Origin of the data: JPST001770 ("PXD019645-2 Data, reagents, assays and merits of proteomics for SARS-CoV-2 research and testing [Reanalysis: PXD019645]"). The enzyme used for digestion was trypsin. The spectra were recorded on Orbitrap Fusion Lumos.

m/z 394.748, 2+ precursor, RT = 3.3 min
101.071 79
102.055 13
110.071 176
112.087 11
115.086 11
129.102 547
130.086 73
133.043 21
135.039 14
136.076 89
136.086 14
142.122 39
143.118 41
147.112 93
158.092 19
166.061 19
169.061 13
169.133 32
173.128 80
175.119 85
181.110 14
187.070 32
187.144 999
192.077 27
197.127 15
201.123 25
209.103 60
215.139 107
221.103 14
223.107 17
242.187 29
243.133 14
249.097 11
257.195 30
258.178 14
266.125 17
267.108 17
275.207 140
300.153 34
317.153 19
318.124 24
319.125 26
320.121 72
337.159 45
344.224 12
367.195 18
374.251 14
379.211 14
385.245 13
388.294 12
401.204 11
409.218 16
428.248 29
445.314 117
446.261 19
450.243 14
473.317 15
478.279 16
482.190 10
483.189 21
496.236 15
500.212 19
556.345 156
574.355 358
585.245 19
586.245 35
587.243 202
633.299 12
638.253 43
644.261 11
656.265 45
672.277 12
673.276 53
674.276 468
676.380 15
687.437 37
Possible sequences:
- TIEGLKK (near certain)
Modified residues: none | Theoretical neutral mass: 787.4804 Da | Matched intensity: 56% | Cleavages seen: 6 of 6 | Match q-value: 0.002 | Measured neutral mass: 787.481 Da | Stretches of unproven order: none
What each peak is: [(102.055, "immonium E"), (129.102, "y1-H2O"), (130.086, "y1-NH3"), (147.112, "y1"), (169.061, "internal EG-H2O"), (187.070, "internal EG"), (187.144, "a2"), (197.127, "b2-H2O"), (215.139, "b2"), (242.187, "internal LK"), (243.133, "internal IE"), (257.195, "y2-H2O"), (258.178, "y2-NH3"), (275.207, "y2"), (300.153, "internal IEG"), (344.224, "y6++"), (388.294, "y3"), (401.204, "b4"), (428.248, "internal EGLK"), (445.314, "y4"), (556.345, "y5-H2O"), (574.355, "y5"), (687.437, "y6")]